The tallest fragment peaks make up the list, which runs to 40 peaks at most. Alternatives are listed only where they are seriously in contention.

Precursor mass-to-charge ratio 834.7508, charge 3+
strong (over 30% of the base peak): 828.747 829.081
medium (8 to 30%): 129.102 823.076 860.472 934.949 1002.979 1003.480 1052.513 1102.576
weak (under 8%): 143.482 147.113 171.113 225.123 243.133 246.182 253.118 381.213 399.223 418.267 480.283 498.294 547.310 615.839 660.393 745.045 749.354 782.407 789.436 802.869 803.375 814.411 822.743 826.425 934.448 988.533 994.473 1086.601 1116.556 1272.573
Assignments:
| m/z | ion |
|---|---|
| 147.113 | y1 +K |
| 246.182 | y2 +V |
| 418.267 | y4 +AT |
| 547.310 | y5 +E |
| 660.393 | y6 +I |
| 789.436 | y7 +E |
| 860.472 | y8 +A |
| 988.533 | y9 +Q |
| 1102.576 | y10 +N |
| 615.839 | y11 2+ +K |
| 934.448 | y16 2+ |
| 1002.979 | y17 2+ +H |
| 1052.513 | y18 2+ +V |
| 1116.556 | y19 2+ +K |
| 782.407 | y20 3+ +L |
| 399.223 | b3 +[Acetyl]-DLK |
| 498.294 | b4 +V |
| 1272.573 | b10 |
| 129.102 | y1-H2O |
| 994.473 | y17-NH3 2+ |
| 253.118 | b2-H2O |
| 381.213 | b3-H2O |
| 480.283 | b4-H2O |
| 749.354 | b12-NH3 2+ |
| 243.133 | a2 |
| 828.747 | prec-H2O 3+ |
| 829.081 | prec-NH3 3+ |
| 934.949 | y16 2+ M+1 |
| 1003.480 | y17 2+ M+1 |
Proposed peptides:
1) [Acetyl]-DLKVHSEEYEKNQAEIEATVK, moderate, 75%
Neutral mass: 2501.231 Da

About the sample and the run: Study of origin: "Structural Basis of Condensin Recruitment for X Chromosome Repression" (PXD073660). The sample was taken from Caenorhabditis elegans. Sample details: treatment: BS3 cross-linking; dose: 0.5 mM BS3; extract: in-gel trypsin digest of cross-linked bands. Digestion: trypsin. The mass spectrometer used for acquisition was Orbitrap Ascend.